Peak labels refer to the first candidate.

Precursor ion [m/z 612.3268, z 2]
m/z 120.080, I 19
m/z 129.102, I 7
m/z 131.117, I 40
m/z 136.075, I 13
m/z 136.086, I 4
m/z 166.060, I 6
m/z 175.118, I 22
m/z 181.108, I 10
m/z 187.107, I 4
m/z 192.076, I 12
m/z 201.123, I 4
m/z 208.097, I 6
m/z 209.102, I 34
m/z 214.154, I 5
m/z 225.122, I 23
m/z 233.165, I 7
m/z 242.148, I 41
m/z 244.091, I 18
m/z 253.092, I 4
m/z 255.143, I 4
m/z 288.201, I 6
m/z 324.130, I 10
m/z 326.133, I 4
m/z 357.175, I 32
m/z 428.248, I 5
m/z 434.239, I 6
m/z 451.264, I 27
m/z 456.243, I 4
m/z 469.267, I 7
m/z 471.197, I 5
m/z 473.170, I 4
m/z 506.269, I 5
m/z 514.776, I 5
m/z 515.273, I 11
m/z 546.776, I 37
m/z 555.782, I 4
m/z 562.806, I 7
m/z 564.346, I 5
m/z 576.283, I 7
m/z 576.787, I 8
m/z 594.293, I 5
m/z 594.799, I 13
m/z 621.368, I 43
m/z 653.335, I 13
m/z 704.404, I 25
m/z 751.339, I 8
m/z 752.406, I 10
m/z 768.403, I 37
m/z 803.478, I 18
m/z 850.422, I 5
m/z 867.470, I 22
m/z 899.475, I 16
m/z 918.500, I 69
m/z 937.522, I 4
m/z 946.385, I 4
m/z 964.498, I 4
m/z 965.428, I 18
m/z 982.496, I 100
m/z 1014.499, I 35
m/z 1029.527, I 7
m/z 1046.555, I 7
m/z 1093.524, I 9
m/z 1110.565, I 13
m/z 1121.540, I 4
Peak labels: y1 = 175.12; y2 = 288.20; y3 = 451.26; y4 = 564.35; y5 = 621.37; y6 = 768.40; y7 = 867.47; y7 2+ = 434.24; y8 = 982.50; y9 2+ = 555.78; b2 = 242.15; b3 = 357.18; b4 = 456.24; y6-CH4SO = 704.40; y7-CH4SO = 803.48; y8-CH4SO = 918.50; y9-CH4SO = 1046.56; y9-NH3 = 1093.52; y9-H2O 2+ = 546.78; b2-NH3 = 225.12; a2 = 214.15; a4 = 428.25; internal-QD = 244.09; imm. Y = 136.08
Matches:
#1 IQDVM[Oxidation]GIYIR, probability 0.99
Mods: oxidation on M5 | Calculated mass: 1222.6380 Da | Matched intensity: 60% | Bonds covered: 9 of 9 | Neutral mass: 1222.639 Da | Order not shown by the fragments: none

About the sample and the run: Origin (species): Caenorhabditis elegans. Experimental condition: material: embryos; treatment: heat stress (26 °C); extract: GFP-Trap immunoprecipitation. Protease for the digest: trypsin. Fragment spectra were generated by HCD and measured on Orbitrap Exploris 480.